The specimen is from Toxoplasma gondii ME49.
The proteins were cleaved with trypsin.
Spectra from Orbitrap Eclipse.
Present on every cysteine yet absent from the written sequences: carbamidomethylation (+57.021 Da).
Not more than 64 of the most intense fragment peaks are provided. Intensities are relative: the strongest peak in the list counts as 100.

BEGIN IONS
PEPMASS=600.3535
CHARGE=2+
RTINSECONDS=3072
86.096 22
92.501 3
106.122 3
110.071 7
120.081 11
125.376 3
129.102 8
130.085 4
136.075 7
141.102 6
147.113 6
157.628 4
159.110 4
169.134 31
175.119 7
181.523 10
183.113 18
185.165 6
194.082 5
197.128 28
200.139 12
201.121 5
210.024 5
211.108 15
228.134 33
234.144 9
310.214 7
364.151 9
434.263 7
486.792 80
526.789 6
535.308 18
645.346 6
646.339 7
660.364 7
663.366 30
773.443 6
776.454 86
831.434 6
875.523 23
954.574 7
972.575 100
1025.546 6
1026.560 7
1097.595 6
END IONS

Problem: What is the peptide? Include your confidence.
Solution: LNPVIQTSLSK
ID confidence: almost certain

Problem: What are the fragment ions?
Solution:
* 147.113 = y1+
* 234.144 = y2+
* 434.263 = y4+
* 535.308 = y5+
* 663.366 = y6+
* 776.454 = y7+
* 875.523 = y8+
* 972.575 = y9+
* 486.792 = y9++
* 228.134 = b2+
* 129.102 = y1-H2O+
* 130.085 = y1-NH3+
* 646.339 = y6-NH3+
* 954.574 = y9-H2O+
* 211.108 = b2-NH3+
* 200.139 = a2+
* 169.134 = int(PV-CO)
* 197.128 = int(PV)
* 310.214 = int(PVI)
* 86.096 = L/I immonium

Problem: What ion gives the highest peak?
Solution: The m/z 972.575 peak is y9+, meaning the last 9 residues (PVIQTSLSK), charge 1+.